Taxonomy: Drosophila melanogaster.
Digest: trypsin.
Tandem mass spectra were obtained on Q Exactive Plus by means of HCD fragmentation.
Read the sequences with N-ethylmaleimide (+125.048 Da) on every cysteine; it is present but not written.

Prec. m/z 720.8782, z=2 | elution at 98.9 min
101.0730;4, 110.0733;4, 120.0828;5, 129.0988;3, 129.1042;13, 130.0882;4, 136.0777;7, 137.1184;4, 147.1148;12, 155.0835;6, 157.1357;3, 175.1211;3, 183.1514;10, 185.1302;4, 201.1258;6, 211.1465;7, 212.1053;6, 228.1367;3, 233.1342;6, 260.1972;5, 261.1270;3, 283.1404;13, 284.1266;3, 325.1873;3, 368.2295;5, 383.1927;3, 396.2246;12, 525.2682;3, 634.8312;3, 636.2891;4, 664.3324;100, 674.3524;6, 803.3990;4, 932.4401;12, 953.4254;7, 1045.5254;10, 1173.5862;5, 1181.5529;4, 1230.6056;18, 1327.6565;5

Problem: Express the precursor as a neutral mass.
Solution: Take the m/z, subtract 1.00728, multiply what remains by 2, and you get 1439.742 Da.

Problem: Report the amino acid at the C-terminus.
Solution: K (lysine).

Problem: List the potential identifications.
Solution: IPGGAIEESCVLK
Confidence: 99%

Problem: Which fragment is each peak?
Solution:
| m/z | ion |
|---|---|
| 130.0882 | y1-NH3 |
| 147.1148 | y1 |
| 155.0835 | internal-PG |
| 157.1357 | internal-AI-CO |
| 183.1514 | a2 |
| 185.1302 | internal-AI |
| 211.1465 | b2 |
| 212.1053 | internal-PGG |
| 260.1972 | y2 |
| 283.1404 | internal-PGGA |
| 325.1873 | b4 |
| 368.2295 | a5 |
| 396.2246 | b5 |
| 525.2682 | internal-PGGAIE |
| 664.3324 | y12++ |
| 674.3524 | y5 |
| 803.3990 | y6 |
| 932.4401 | y7 |
| 1045.5254 | y8 |
| 1173.5862 | y10 |
| 1181.5529 | b11 |
| 1230.6056 | y11 |
| 1327.6565 | y12 |